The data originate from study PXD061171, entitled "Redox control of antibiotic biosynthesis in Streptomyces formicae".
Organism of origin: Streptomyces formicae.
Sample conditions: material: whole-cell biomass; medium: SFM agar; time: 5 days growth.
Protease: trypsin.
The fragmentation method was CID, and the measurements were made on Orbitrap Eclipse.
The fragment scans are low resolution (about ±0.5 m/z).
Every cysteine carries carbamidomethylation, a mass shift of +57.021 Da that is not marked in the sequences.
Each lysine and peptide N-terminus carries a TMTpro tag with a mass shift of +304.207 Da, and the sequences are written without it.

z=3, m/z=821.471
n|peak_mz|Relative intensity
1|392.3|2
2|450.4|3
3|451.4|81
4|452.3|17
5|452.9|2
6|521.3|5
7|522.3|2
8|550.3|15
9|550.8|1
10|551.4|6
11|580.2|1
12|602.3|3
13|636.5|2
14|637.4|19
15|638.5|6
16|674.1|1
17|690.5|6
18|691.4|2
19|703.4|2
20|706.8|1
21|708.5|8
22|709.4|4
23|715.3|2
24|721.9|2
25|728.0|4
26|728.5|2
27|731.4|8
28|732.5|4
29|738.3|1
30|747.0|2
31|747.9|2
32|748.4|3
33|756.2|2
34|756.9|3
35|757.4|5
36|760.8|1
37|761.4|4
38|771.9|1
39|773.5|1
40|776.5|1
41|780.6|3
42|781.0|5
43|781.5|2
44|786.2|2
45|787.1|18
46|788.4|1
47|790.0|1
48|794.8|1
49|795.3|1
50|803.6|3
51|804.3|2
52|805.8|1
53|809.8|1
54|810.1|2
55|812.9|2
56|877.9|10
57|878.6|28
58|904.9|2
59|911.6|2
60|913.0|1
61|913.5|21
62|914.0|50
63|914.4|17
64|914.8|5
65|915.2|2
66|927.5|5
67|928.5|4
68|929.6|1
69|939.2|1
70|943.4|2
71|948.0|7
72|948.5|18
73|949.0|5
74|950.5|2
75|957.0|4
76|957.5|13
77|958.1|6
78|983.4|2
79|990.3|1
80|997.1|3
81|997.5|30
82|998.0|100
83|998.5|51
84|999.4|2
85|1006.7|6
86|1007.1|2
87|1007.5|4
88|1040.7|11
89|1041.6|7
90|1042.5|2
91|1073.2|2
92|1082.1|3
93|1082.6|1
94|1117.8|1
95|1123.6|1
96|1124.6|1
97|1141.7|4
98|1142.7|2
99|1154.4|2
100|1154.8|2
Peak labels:
ion	m/z
y1	451.4
b15^2+	914.0
b17-18^2+	997.5
y3	637.4
y1 M+1	452.3
y2	550.3
b16^2+	957.5
b7	1040.7
b14^2+	877.9
b4	731.4
y4	708.5
b7 M+1	1041.6
y3 M+1	638.5
y4-18	690.5
b17^2+	1006.7
b6	927.5
b2	521.3
y4 M+1	709.4
b8	1141.7
b4 M+1	732.5
b6 M+1	928.5
y5-18	803.6
b8 M+1	1142.7
y4-18 M+1	691.4
b2 M+1	522.3
Putative peptide: SEPLPVITGQDAELASVK
Reliability: confident
Other contenders: n/a
Modifications: only the fixed ones; Theoretical neutral mass: 2461.3925 Da; Matched intensity: 44%; Cleavages seen: 9 of 17; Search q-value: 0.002; Source protein: L-arabinose-binding periplasmic protein AraF (KY5_6804c, A0A291QJR7); Residues: 272-289; Taxon: Streptomyces formicae; Stretches of unproven order: S1-E2, P3-L4, P5-V6, G9-L14